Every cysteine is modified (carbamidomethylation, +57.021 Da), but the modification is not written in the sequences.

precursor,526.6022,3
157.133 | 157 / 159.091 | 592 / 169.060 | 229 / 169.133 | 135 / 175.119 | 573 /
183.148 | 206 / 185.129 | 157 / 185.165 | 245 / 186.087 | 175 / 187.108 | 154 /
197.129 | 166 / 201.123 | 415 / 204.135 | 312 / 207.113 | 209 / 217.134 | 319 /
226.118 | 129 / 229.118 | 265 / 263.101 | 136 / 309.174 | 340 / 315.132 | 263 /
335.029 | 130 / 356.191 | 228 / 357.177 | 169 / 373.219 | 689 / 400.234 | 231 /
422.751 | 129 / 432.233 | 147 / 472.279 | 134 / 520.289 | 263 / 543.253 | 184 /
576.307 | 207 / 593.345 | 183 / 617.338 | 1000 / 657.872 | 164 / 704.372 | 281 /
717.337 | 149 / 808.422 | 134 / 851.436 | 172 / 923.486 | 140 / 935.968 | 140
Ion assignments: 175.119 -> y1 | 373.219 -> y3 | 520.289 -> y4 | 617.338 -> y5 | 309.174 -> y5++ | 704.372 -> y6 | 851.436 -> y7 | 186.087 -> b2 | 315.132 -> b3 | 356.191 -> y3-NH3 | 169.060 -> b2-NH3 | 157.133 -> internal LA-CO | 185.129 -> internal LA | 201.123 -> internal LD-CO | 229.118 -> internal LD | 357.177 -> internal NEL
Peptide matches:
1. ANELDLAFSPFPTR: 0.99
Modified residues: none
Elemental formula: C72H108N18O22
Error: -2.4 ppm
Matched intensity: 53%
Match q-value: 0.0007
Source protein: Transcriptional regulator, LysR-family (phcA, Q1LJ26)
Position in protein: 144-157
Order taken from the database: A1-N2, L4-A7, P12-T13

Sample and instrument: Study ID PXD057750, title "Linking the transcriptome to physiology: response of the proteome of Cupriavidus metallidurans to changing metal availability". In terms of species, the sample is from Cupriavidus metallidurans CH34. Conditions of this sample: medium: Tris-buffered mineral salt medium with sodium gluconate. Peptides were produced with trypsin as the protease. Run on Orbitrap Exploris 480, fragmented with HCD.